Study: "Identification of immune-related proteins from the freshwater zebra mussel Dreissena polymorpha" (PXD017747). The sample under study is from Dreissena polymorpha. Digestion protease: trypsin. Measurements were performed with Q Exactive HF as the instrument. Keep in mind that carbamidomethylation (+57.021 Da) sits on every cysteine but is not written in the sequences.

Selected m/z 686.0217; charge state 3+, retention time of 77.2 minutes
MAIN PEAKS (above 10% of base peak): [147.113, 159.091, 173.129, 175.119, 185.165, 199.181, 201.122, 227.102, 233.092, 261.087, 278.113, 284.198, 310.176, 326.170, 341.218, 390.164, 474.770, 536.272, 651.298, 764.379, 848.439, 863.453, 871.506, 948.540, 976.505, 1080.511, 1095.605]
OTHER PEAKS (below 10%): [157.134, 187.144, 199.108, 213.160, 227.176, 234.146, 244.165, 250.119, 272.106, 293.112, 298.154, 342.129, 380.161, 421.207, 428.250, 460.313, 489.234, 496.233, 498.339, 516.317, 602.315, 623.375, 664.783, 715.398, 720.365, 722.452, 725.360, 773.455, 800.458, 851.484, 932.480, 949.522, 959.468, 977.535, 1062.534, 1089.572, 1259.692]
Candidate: WKYELMGTALVIDPEYK (prob. 99%)
Bond coverage: 8 of 16 | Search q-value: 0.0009 | Organism: Dreissena polymorpha
Ions assigned: y1 = 147.113, y2 = 310.176, y4 = 536.272, y5 = 651.298, y6 = 764.379, y7 = 863.453, b5 = 720.365, b9 = 1080.511, y3-H2O = 421.207, b2-NH3 = 298.154, b8-H2O^2 = 496.233, int. ALV = 284.198, int. IDP = 326.170, int. DPE = 342.129, int. PEY = 390.164, immonium W = 159.091
Further peaks fit a co-eluting peptide: YNFPEVYLLSK/2 at m/z 686.86, with y2 = 234.146, b2 = 278.113, y4 = 460.313, y5 = 623.375, y7 = 851.484, y8 = 948.540, y9 = 1095.605